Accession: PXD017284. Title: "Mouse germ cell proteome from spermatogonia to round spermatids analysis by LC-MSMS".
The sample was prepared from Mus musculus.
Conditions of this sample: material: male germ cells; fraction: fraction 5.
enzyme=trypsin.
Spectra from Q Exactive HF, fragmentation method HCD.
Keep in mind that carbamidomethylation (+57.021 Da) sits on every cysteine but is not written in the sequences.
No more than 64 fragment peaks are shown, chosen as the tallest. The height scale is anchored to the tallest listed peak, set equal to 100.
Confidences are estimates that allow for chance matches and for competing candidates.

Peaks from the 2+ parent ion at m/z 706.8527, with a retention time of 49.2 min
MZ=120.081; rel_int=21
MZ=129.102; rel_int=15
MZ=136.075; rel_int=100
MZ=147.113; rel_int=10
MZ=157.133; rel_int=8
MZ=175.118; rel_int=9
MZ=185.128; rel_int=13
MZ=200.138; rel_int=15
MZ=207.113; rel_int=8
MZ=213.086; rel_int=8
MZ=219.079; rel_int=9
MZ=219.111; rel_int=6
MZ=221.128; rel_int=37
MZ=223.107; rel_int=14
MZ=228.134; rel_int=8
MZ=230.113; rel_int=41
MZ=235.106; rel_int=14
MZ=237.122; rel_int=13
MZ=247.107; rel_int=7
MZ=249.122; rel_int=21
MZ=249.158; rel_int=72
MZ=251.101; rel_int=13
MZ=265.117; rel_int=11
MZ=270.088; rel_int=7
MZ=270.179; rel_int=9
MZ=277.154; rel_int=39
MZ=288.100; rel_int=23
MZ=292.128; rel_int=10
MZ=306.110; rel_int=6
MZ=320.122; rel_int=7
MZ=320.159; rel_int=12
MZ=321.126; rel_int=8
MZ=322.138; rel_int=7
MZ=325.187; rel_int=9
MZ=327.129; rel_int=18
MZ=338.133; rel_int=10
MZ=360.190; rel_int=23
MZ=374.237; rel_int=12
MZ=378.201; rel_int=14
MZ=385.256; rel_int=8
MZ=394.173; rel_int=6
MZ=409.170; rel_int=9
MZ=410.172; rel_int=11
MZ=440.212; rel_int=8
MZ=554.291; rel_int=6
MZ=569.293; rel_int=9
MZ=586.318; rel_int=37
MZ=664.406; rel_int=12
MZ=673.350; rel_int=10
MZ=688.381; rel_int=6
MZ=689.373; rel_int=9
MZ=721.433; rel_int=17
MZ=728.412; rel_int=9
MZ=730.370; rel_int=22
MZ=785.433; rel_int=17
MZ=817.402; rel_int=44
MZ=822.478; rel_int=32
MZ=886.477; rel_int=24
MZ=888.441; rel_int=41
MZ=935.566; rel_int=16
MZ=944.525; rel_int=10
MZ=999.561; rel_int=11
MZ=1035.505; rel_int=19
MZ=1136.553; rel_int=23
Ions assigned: 147.113: y1, 374.237: y3, 586.318: y5, 673.350: y6, 730.370: y7, 817.402: y8, 888.441: y9, 1035.505: y10, 1136.553: y11, 277.154: b2, 378.201: b3, 129.102: y1-18, 569.293: y5-17, 360.190: b3-18, 249.158: a2, 200.138: int NI-28, 213.086: int PD, 219.111: int FA, 221.128: int TF-28, 228.134: int NI, 237.122: int YT-28, 247.107: int YT-18, 249.122: int TF, 265.117: int YT, 320.159: int TFA, 327.129: int PDN, 440.212: int PDNI, 120.081: imm. F, 136.075: imm. Y
Sequence: LYTFASGSPDNIK
Match confidence: 99%
PTMs: none
Protein match: Pleiotropic regulator 1 (Plrg1, Q922V4)
Residues: 383-395
Protein's organism: Mus musculus
Specificity: one end was not made by the enzyme
Stretches of unproven order: L1-Y2, P9-D10, N11-I12